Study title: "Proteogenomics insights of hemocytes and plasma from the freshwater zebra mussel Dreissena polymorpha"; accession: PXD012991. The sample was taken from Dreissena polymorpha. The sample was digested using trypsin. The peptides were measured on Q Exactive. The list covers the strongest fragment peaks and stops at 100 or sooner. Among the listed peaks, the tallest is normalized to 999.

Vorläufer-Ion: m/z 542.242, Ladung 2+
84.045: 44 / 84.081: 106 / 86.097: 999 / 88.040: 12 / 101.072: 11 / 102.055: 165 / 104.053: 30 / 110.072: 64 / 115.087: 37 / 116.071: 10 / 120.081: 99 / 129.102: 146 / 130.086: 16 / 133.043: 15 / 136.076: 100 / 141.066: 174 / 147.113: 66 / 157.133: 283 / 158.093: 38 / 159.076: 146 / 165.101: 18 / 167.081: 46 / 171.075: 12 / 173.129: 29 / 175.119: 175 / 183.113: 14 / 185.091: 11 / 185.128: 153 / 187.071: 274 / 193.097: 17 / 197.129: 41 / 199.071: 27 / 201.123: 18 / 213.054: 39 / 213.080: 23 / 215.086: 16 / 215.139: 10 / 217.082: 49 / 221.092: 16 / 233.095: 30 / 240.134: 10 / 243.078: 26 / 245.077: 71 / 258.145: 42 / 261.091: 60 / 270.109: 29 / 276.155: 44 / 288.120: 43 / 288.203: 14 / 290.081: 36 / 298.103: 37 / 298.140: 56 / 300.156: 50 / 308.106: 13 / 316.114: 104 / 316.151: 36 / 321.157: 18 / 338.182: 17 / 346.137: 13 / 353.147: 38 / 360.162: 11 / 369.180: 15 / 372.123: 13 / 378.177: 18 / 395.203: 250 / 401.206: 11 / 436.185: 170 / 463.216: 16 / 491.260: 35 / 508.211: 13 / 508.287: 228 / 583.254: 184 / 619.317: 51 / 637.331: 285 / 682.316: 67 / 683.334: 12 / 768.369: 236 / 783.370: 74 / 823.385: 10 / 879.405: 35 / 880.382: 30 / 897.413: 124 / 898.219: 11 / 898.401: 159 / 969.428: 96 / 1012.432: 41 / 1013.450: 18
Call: ADEM[+15.9949]ELGFR
Assignment confidence: very likely
Modifications: oxidation on M4
Chemical formula: C45H70N12O17S
Calculated mass: 1082.4703 Da
Matched intensity: 40%
Protein's organism: Dreissena polymorpha
Observed mass: 1082.469 Da
Explained peaks: 86.097 immonium L/I | 187.071 b(2) | 768.369 y(6) | 175.119 y(1) | 102.055 immonium E | 159.076 a(2) | 897.413 y(7) | 316.114 b(3) | 120.081 immonium F | 84.045 immonium E-H2O | 288.120 a(3) | 1012.432 y(8) | 158.093 y(1)-NH3 | 298.103 b(3)-H2O | 879.405 y(7)-H2O | 104.053 immonium M | 880.382 y(7)-NH3 | 88.040 immonium D
Probably co-isolated: IADTVFC[+57.0215]EK (2+, m/z 541.76): 147.113 y(1) | 185.128 b(2) | 276.155 y(2) | 300.156 b(3) | 436.185 y(3) | 583.254 y(4) | 783.370 y(6) | 898.401 y(7) | 969.428 y(8)